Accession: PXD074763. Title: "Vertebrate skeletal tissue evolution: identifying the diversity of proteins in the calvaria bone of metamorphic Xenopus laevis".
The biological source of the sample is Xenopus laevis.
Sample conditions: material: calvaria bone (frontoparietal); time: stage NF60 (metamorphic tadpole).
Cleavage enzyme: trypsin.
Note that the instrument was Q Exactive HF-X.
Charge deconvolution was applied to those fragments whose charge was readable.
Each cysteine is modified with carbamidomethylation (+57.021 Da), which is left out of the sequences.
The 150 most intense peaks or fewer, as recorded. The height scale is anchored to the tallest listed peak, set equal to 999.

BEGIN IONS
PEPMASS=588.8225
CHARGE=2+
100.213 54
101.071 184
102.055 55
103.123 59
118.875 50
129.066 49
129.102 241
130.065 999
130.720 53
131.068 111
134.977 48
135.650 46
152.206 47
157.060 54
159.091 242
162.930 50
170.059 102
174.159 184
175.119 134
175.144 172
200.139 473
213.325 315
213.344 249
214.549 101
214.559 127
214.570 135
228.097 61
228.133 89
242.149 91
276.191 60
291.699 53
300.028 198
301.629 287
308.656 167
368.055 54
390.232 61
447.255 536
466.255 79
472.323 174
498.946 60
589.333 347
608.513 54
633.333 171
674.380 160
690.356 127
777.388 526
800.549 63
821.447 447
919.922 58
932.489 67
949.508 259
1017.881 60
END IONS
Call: NLQFSDIAIR, probability 99%
Molecular formula: C52H85N15O16; Mass error: +0.5 ppm; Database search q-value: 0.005; Protein: Collagen alpha-1(XII) chain (col12a1.L, A0A8J1KP05); Taxon: Xenopus laevis
Annotation: 101.07 imm. Q, 175.12 y(1)+, 200.14 a(2)+, 228.13 b(2)+, 466.26 y(8)-H2O++, 472.32 y(4)+, 674.38 y(6)+, 821.45 y(7)+, 949.51 y(8)+